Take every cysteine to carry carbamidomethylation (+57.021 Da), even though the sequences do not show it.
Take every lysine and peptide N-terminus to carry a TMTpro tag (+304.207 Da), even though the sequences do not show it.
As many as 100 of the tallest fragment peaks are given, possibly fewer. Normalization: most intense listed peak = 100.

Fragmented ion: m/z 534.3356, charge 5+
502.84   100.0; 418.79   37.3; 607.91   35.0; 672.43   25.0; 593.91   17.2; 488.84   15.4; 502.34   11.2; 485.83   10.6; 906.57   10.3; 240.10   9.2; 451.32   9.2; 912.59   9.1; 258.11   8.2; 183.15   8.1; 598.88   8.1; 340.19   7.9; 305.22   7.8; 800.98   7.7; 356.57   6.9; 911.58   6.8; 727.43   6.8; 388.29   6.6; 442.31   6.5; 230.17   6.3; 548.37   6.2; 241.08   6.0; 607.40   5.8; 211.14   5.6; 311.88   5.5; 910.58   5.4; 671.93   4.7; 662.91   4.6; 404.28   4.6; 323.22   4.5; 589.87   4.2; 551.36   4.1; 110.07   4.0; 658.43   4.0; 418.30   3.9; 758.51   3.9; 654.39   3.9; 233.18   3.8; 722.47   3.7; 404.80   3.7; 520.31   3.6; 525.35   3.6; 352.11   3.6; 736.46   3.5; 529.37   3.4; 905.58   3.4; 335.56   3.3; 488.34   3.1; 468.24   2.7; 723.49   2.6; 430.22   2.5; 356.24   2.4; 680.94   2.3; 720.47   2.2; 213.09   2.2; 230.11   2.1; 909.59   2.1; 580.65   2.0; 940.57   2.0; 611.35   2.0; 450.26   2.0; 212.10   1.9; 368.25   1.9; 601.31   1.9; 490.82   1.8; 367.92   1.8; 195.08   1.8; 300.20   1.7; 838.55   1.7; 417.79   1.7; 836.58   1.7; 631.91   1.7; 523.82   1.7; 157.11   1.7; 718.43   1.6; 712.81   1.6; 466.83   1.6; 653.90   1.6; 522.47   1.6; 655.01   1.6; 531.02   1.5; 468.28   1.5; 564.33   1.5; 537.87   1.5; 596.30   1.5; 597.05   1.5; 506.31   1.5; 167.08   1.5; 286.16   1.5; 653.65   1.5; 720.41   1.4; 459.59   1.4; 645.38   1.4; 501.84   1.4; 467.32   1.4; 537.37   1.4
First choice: VKPAPIEQEPSKK
Probability correct: 0.99
Mods: only the fixed ones
Chemical formula: C97[13C]28H211N21[15N]8O32
Precursor error: -2.3 ppm
Bond coverage: 12 of 12
Protein: Serine--tRNA ligase, cytoplasmic (SARS1, P49591)
Residues: 471-483
Marked peaks: y1 (451.32), y2++ (442.31), y3++ (485.83), y4+++ (356.57), y5++ (598.88), y6++ (662.91), y7++ (727.43), b1 (404.28), b2 (836.58), b2++ (418.79), b3++ (467.32), b4++ (502.84), b5++ (551.36), b6++ (607.91), b7++ (672.43), b8++ (736.46), b9++ (800.98), y4-H2O++ (525.35), y5-H2O++ (589.87), y6-H2O++ (653.90), y6-NH3++ (654.39), y7-H2O++ (718.43), int PI-CO (183.15), int PI (211.14), int EQ-CO (230.11), int EQ-H2O (240.10), int EQ (258.11), int PIE (340.19), int PIEQ (468.24), cleaved tag (305.22)

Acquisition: The sample originates from Homo sapiens. Recorded for this sample: run type: fraction series; material: spinal cord tissue; extract: high-pH reversed-phase peptide fraction; fraction: 23. Cleavage enzyme: trypsin. The instrument in this experiment was Orbitrap Astral; ions were fragmented by HCD.